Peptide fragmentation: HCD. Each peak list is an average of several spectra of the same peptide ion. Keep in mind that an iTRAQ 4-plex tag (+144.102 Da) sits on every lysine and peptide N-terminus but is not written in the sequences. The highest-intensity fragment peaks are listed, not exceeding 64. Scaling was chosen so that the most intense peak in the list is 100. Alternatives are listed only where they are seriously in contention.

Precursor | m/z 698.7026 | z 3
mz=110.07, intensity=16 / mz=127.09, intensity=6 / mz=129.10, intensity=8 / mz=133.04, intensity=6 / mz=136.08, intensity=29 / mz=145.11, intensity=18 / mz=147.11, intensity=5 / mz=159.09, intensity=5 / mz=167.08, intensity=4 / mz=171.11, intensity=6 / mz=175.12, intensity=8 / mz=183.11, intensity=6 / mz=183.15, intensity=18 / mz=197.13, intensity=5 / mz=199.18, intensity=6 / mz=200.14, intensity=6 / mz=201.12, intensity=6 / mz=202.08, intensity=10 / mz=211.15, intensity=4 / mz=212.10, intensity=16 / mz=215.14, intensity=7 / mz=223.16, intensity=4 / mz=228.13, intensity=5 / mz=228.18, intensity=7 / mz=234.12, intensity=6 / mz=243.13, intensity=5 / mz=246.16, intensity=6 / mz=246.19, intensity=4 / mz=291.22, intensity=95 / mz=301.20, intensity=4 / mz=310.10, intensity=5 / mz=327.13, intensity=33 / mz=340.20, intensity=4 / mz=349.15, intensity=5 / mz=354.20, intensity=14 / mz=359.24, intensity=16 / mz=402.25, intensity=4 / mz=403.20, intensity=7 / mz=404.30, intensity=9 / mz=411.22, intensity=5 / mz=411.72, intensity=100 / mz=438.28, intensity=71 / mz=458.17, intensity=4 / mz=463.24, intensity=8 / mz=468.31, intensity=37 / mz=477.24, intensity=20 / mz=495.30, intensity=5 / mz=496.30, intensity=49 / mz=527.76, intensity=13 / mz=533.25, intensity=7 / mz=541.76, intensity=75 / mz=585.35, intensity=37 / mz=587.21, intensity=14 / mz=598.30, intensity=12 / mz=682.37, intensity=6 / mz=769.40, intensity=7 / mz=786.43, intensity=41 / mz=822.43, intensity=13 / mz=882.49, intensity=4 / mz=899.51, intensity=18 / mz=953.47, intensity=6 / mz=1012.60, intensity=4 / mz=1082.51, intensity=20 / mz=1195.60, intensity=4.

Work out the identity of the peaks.
y1+ +K = 291.22 | y2+ +F = 438.28 | y3+ +F = 585.35 | y5+ +SN = 786.43 | y6+ +L = 899.51 | y7+ +I = 1012.60 | b1+ +T = 246.16 | b2+ +L = 359.24 | b3+ +H = 496.30 | b5++ +PN = 354.20 | b6+ +D = 822.43 | b6++ = 411.72 | b7+ +M = 953.47 | b7++ = 477.24 | b8+ +E = 1082.51 | b8++ = 541.76 | b9+ +I = 1195.60 | b9++ = 598.30 | y4-NH3+ = 682.37 | y5-NH3+ = 769.40 | y6-NH3+ = 882.49 | b6-NH3++ = 403.20 | b8-NH3++ = 533.25 | a3+ = 468.31 | internal LS-H2O = 183.11 | internal LS = 201.12 | internal SN = 202.08 | internal PN = 212.10 | internal EI-CO = 215.14 | internal EI = 243.13 | internal PND = 327.13 | internal SNF = 349.15 | internal PNDM = 458.17 | internal PNDME = 587.21 | immonium H = 110.07 | whole tag = 145.11

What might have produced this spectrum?
TLHPNDMEILSNFFK (0.99)

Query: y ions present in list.
y1, y2, y3, y5, y6 and y7.

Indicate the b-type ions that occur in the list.
b1, b2, b3, b5, b6, b7, b8 and b9.